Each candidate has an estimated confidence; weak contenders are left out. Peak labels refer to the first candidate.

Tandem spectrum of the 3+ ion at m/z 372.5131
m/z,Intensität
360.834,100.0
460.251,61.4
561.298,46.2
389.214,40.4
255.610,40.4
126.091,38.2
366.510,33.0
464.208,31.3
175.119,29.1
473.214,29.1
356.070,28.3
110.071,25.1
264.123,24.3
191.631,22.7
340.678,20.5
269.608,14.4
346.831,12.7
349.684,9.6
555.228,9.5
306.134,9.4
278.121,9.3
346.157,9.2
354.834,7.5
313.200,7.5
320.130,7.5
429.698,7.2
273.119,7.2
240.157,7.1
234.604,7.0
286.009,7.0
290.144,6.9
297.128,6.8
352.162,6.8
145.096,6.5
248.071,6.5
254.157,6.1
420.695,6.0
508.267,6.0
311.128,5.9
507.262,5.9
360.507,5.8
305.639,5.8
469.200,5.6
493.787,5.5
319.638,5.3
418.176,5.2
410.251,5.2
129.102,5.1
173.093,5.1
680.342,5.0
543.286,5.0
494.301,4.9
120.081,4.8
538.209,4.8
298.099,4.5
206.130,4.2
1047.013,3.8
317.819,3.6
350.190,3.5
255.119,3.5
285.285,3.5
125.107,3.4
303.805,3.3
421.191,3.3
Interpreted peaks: 175.119 y1 +R, 290.144 y2 +D, 389.214 y3 +V, 460.251 y4 +A, 561.298 y5 +T, 349.684 y6^2 +H, 429.698 y7^2 +C[Carbamidomethyl], 473.214 y8^2 +S, 418.176 b3 +[Acetyl]-KSC[Carbamidomethyl], 278.121 b4^2 +H, 273.119 y2-NH3, 543.286 y5-H2O, 680.342 y6-H2O, 340.678 y6-H2O^2, 420.695 y7-H2O^2, 464.208 y8-H2O^2, 538.209 b4-NH3, 269.608 b4-NH3^2, 319.638 b5-H2O^2, 320.130 b5-NH3^2, 366.510 parent-H2O^3, 145.096 int. TA-CO, 173.093 int. TA, 248.071 int. SC[Carbamidomethyl], 298.099 int. C[Carbamidomethyl]H, 110.071 imm. H
Likeliest peptide: [Acetyl]-KSC[Carbamidomethyl]HTAVDR 98%
Modifications: acetylation on the N-terminus and carbamidomethylation on C3
Monoisotopic mass: 1114.5189 Da
Precursor neutral mass: 1114.517 Da
Order not fixed by the main ion series: none

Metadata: Organism of origin: Homo sapiens. Proteins were proteolysed with trypsin. Precursor fragmentation: HCD.